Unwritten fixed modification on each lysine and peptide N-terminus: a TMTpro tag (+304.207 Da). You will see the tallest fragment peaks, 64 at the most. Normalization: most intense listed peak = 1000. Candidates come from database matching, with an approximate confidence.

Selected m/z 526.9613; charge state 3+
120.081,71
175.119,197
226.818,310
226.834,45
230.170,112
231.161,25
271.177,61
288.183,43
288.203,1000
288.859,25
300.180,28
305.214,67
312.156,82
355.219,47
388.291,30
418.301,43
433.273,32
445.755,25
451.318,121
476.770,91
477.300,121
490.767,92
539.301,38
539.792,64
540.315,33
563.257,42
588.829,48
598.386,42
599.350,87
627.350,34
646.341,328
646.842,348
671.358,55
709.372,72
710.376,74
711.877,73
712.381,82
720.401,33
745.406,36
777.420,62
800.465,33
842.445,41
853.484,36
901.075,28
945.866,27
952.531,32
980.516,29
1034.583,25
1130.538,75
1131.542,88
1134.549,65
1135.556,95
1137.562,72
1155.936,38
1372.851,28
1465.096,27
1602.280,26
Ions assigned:
* 175.12 = y1 +R
* 288.20 = y2 +I
* 599.35 = y5 +PVD
* 300.18 = y5^2
* 842.45 = y7 +GW
* 231.16 = b1^2 +R
* 980.52 = b5
* 490.77 = b5^2
* 539.30 = b6^2 +P
* 588.83 = b7^2 +V
* 646.34 = b8^2 +D
* 271.18 = y2-17
* 720.40 = b3-17
* 777.42 = b4-17
* 952.53 = a5
* 312.16 = int PVD
* 120.08 = imm(F)
* 305.21 = whole tag
* 646.84 = b8^2 13C
Best match: RFEGWPVDIR - very high, 99%
Modifications: only the fixed ones | Chemical formula: C67[13C]7H112N18[15N]2O18 | Matched intensity: 54% | Bonds covered: 7 of 9 | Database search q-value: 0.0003 | Taxon: Bdellovibrio bacteriovorus | Precursor neutral mass: 1577.862 Da | Residues the ladder does not order: F2-E3, G4-W5

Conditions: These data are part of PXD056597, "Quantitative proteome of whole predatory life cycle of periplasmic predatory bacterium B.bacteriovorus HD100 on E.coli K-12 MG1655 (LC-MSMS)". The sample derives from Bdellovibrio bacteriovorus HD100. Sample conditions: strain: HD100 and K-12 MG1655; material: cell pellet; genotype: wild type; medium: Ca/HEPES buffer. Proteolysis was carried out with trypsin. The instrument used was Orbitrap Fusion Lumos.